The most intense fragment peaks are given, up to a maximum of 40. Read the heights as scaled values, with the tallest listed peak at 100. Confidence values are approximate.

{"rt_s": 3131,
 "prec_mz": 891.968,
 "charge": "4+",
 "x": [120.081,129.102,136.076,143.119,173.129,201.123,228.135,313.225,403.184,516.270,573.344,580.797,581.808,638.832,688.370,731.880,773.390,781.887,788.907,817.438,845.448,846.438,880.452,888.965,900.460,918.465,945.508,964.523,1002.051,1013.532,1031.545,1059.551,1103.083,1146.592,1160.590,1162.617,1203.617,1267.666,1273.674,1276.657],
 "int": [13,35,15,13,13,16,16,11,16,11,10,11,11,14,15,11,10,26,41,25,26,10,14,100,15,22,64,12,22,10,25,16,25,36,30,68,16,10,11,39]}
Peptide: MKSILDETIELSSDLISINSVNPTFGGIGEKEK, moderate; alternatively MKSILDETIEISSDLISINSVNPTFGGIGEKEK, very weak
Leucine and isoleucine cannot be told apart here.
Observed mass: 3563.843 Da
Interpreted peaks (top candidate): 817.438 y8, 964.523 y9, 1162.617 y11, 581.808 y11 2+, 1276.657 y12, 638.832 y12 2+, 731.880 y14 2+, 788.907 y15 2+, 845.448 y16 2+, 888.965 y17 2+, 945.508 y18 2+, 1002.051 y19 2+, 1059.551 y20 2+, 1103.083 y21 2+, 1146.592 y22 2+, 1267.666 y24 2+, 573.344 b5, 688.370 b6, 918.465 b8, 1031.545 b9, 516.270 b9 2+, 1160.590 b10, 580.797 b10 2+, 1273.674 b11, 781.887 b14 2+, 129.102 y1-H2O, 880.452 y17-NH3 2+, 900.460 b8-H2O, 1013.532 b9-H2O, 173.129 int(SI-CO), 201.123 int(SI), 228.135 int(IN), 403.184 int(LSSD), 120.081 immonium F

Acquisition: The study covers Nitratidesulfovibrio vulgaris str. Hildenborough and Methanococcus maripaludis S2. Proteins were subjected to digestion with trypsin. Fragmentation was carried out by HCD, with Orbitrap Exploris 480 as the instrument.